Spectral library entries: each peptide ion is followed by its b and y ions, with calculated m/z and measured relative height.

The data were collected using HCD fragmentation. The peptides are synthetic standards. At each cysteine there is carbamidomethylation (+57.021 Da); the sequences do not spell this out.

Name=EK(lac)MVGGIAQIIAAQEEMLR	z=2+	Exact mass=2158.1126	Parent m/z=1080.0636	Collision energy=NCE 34
mass/charge         Relative intensity  Annotation
===========================================================
175.119             536                 y1
288.203             174                 y2
330.166             999                 b2
419.243             129                 y3
461.206             529                 b3
548.286             173                 y4
560.275             119                 b4
677.329             122                 y5
805.387             203                 y6
876.424             379                 y7
947.461             552                 y8
1060.546            380                 y9
1173.630            222                 y10
1301.688            438                 y11
1372.725            752                 y12
1542.831            175                 y14
1599.852            430                 y15
1698.921            188                 y16

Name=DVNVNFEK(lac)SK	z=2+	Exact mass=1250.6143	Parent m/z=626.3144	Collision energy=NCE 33
mass/charge         Relative intensity  Annotation
===========================================================
147.113             244                 y1
215.103             999                 b2
234.145             272                 y2
329.146             739                 b3
355.690             19                  y5++
428.214             67                  b4
434.261             628                 y3
462.245             25                  y7++
553.262             17                  b9++
563.304             382                 y4
568.801             32                  y9++
710.372             757                 y5
824.415             665                 y6
923.483             214                 y7
1037.526            70                  y8

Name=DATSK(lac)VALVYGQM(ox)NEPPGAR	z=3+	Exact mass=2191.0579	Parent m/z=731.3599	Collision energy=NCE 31
mass/charge         Relative intensity  Annotation
===========================================================
175.119             220                 y1
187.071             110                 b2
200.619             13                  y4++
246.156             33                  y2
249.145             217                 y5++
288.119             53                  b3
303.178             52                  y3
400.230             214                 y4
444.206             36                  y8++
479.266             26                  b9++
497.283             999                 y5
508.235             66                  y9++
536.746             29                  y10++
560.798             20                  b10++
575.267             69                  b5
618.277             204                 y11++
626.326             154                 y6
667.812             33                  y12++
724.354             53                  y13++
740.369             201                 y7
745.373             148                 b7
759.872             12                  y14++
858.457             126                 b8
887.404             174                 y8
952.980             6                   y17++
957.525             61                  b9
1015.463            6                   y9
1072.484            126                 y10
1120.589            25                  b10
1235.547            40                  y11
1334.616            3                   y12
1447.700            21                  y13
1518.737            8                   y14

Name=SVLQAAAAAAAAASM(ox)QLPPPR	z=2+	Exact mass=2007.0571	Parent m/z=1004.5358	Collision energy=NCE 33
mass/charge         Relative intensity  Annotation
===========================================================
175.119             87                  y1
187.108             70                  b2
272.172             48                  y2
300.192             40                  b3
369.224             142                 y3
428.250             40                  b4
466.277             999                 y4
499.287             72                  b5
570.325             74                  b6
579.361             70                  y5
641.362             69                  b7
707.420             38                  y6
712.399             81                  b8
783.436             78                  b9
854.455             68                  y7
854.473             68                  b10
925.510             50                  b11
941.487             121                 y8
996.547             25                  b12
1012.524            97                  y9
1083.562            138                 y10
1154.599            192                 y11
1225.636            185                 y12
1296.673            230                 y13
1367.710            163                 y14
1438.747            96                  y15
1509.784            57                  y16
1580.821            32                  y17

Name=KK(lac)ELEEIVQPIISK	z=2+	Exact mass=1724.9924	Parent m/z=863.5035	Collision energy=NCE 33
mass/charge         Relative intensity  Annotation
===========================================================
147.113             189                 y1
234.145             599                 y2
329.218             322                 b2
347.229             428                 y3
458.261             118                 b3
460.313             53                  y4
471.761             135                 b7++
521.295             118                 b8++
557.366             999                 y5
571.345             93                  b4
585.324             91                  b9++
633.851             97                  b10++
685.424             97                  y6
700.388             132                 b5
784.493             168                 y7
799.456             41                  y13++
829.430             362                 b6
897.577             113                 y8
942.514             558                 b7
1026.619            147                 y9
1041.583            459                 b8
1155.662            231                 y10
1169.641            726                 b9
1266.694            38                  b10
1268.746            173                 y11
1379.778            194                 b11
1397.789            246                 y12
1492.862            47                  b12
1579.894            22                  b13
1597.905            106                 y13

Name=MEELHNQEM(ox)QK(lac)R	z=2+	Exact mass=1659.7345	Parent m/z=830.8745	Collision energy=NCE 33
mass/charge         Relative intensity  Annotation
===========================================================
175.119             348                 y1
261.090             694                 b2
375.235             137                 y2
390.133             999                 b3
503.217             147                 b4
503.294             162                 y3
511.240             18                  y7++
579.770             762                 y8++
636.312             223                 y9++
640.276             387                 b5
650.329             138                 y4
700.833             163                 y10++
754.319             249                 b6
765.354             94                  y11++
779.372             201                 y5
882.377             131                 b7
907.430             286                 y6
1011.420            130                 b8
1021.473            918                 y7
1158.532            493                 y8
1271.616            85                  y9
1286.514            37                  b10
1400.659            52                  y10
1486.630            36                  b11

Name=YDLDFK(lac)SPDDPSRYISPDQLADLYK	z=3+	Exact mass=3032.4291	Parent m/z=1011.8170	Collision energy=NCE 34
mass/charge         Relative intensity  Annotation
===========================================================
147.113             868                 y1
279.098             912                 b2
310.176             896                 y2
423.260             472                 y3
507.209             292                 b4
538.287             288                 y4
609.324             195                 y5
883.460             536                 y15++
1062.547            248                 y9
1090.529            379                 y19++
1149.579            999                 y10

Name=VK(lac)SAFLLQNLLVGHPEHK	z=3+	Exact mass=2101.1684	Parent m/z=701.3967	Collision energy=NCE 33
mass/charge         Relative intensity  Annotation
===========================================================
147.113             175                 y1
284.172             364                 y2
300.192             711                 b2
387.224             195                 b3
413.214             78                  y3
416.252             110                 b7++
458.261             112                 b4
458.754             58                  y8++
480.282             79                  b8++
510.267             999                 y4
537.303             69                  b9++
605.329             117                 b5
647.326             125                 y5
704.347             671                 y6
718.413             374                 b6
803.416             614                 y7
831.497             111                 b7
858.483             79                  y15++
901.999             201                 y16++
916.500             672                 y8
1029.584            157                 y9
1143.627            447                 y10
1271.686            250                 y11
1384.770            200                 y12

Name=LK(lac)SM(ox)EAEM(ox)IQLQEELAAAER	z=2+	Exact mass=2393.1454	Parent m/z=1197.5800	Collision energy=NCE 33
mass/charge         Relative intensity  Annotation
===========================================================
175.119             927                 y1
314.207             374                 b2
375.199             380                 y3
446.236             603                 y4
517.273             727                 y5
630.357             479                 y6
759.385             603                 y13++
759.400             603                 y7
888.442             757                 y8
1016.501            618                 y9
1129.585            999                 y10
1257.643            869                 y11

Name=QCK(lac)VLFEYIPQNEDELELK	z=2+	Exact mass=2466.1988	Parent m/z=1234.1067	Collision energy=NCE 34
mass/charge         Relative intensity  Annotation
===========================================================
147.113             110                 y1
260.197             101                 y2
502.324             88                  y4
631.366             109                 y5
746.393             96                  y6
989.479             55                  y8
1214.590            999                 y10
1253.623            61                  b9
1327.674            85                  y11
1490.737            73                  y12

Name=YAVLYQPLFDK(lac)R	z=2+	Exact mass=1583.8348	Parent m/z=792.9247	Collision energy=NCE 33
mass/charge         Relative intensity  Annotation
===========================================================
175.119             189                 y1
235.108             743                 b2
334.176             421                 b3
375.235             493                 y2
447.260             72                  b4
490.262             44                  y3
610.324             43                  b5
637.330             73                  y4
750.414             46                  y5
847.467             999                 y6
975.526             250                 y7
1138.589            511                 y8
1251.673            210                 y9
1350.742            67                  y10

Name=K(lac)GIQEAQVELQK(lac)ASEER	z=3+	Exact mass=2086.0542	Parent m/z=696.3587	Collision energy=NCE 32
mass/charge         Relative intensity  Annotation
===========================================================
175.119             902                 y1
258.145             176                 b2
304.162             440                 y2
350.187             212                 b6++
371.229             313                 b3
396.198             62                  y6++
433.204             448                 y3
460.228             145                 y7++
463.751             142                 b8++
499.287             143                 b4
520.236             561                 y4
528.272             85                  b9++
581.291             88                  y9++
591.273             999                 y5
628.330             330                 b5
648.843             7                   b11++
699.367             337                 b6
730.373             9                   y12++
748.901             15                  b12++
784.420             92                  b13++
791.389             711                 y6
794.894             16                  y13++
827.426             529                 b7
827.936             26                  b14++
919.448             515                 y7
926.494             181                 b8
1032.532            826                 y8
1055.537            340                 b9
1161.575            190                 y9
1168.621            151                 b10
1260.643            136                 y10
1296.679            77                  b11

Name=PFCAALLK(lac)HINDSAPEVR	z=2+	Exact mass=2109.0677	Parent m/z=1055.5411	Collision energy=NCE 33
mass/charge         Relative intensity  Annotation
===========================================================
175.119             371                 y1
245.128             212                 b2
274.187             363                 y2
500.283             231                 y4
658.352             485                 y6
773.379             212                 y7
887.422             282                 y8
1000.506            317                 y9
1137.565            999                 y10
1337.681            583                 y11
1450.765            601                 y12
1563.849            182                 y13

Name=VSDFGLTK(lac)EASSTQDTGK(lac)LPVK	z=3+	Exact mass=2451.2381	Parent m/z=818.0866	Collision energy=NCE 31
mass/charge         Relative intensity  Annotation
===========================================================
147.113             358                 y1
187.108             126                 b2
246.181             81                  y2
343.234             999                 y3
407.755             30                  y7++
449.203             49                  b4
456.318             311                 y4
460.740             5                   b8++
506.225             88                  b5
525.261             44                  b9++
529.298             48                  y9++
560.780             12                  b10++
579.822             23                  y10++
604.296             57                  b11++
619.309             200                 b6
623.338             34                  y11++
656.434             77                  y5
713.456             395                 y6
720.356             46                  b7
814.503             374                 y7
866.952             8                   y15++
870.402             18                  b16++
917.476             5                   y16++
920.472             111                 b8
929.530             480                 y8
974.018             4                   y17++
998.971             8                   b18++
1049.515            87                  b9
1055.513            4                   b19++
1057.589            198                 y9
1120.552            39                  b10
1158.636            57                  y10
1207.584            4                   b11
1245.668            54                  y11
1332.701            100                 y12
1403.738            53                  y13
1532.780            16                  y14
1638.749            6                   b15
1732.896            6                   y15